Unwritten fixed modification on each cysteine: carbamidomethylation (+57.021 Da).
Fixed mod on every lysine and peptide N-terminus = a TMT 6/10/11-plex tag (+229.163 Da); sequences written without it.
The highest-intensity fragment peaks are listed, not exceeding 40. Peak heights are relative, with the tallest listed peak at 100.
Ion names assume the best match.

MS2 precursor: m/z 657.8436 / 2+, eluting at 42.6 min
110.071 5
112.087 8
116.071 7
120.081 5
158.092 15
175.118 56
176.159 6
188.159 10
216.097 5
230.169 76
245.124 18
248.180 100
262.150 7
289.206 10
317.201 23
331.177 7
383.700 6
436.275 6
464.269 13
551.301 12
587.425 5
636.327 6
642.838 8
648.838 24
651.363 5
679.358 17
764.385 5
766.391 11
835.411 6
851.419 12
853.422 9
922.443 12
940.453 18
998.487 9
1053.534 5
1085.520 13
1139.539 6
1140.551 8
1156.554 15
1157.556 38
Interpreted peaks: y(1)+ = 175.118 | y(2)+ = 262.150 | y(6)+ = 636.327 | y(7)+ = 764.385 | y(8)+ = 851.419 | y(9)+ = 998.487 | b(1)+ = 317.201 | b(2)+ = 464.269 | b(3)+ = 551.301 | b(4)+ = 679.358 | b(5)+ = 766.391 | b(6)+ = 853.422 | b(7)+ = 940.453 | b(8)+ = 1053.534 | y(1)-NH3+ = 158.092 | y(2)-NH3+ = 245.124 | b(6)-H2O+ = 835.411 | b(7)-H2O+ = 922.443 | a(1)+ = 289.206 | a(2)+ = 436.275 | a(4)+ = 651.363 | prec-H2O++ = 648.838 | int(SQ) = 216.097 | R-NH3 immonium = 112.087 | F immonium = 120.081 | tag ion = 230.169
Best candidate: SFSQSSSLSR
Chance of being right: 0.99
Next best: none found
PTMs: only the fixed ones; Elemental formula: C52[13C]4H92N15[15N]O20; Error: -3.9 ppm; Bond coverage: 9 of 9; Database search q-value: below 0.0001; Protein match: Zinc finger protein 655 (Znf655, Q9CZP3); Protein positions: 279-288; Order not fixed by the main ion series: none

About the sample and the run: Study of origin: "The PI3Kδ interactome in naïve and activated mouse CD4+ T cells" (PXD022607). The biological source of the sample is Mus musculus. Sample conditions: material: CD4+ T cell blasts; extract: streptavidin affinity purification; mixed: p110δ-AviTag vs control pull-down, unstimulated vs TCR-stimulated. For digestion, trypsin was used. Setup: Q Exactive Plus, HCD.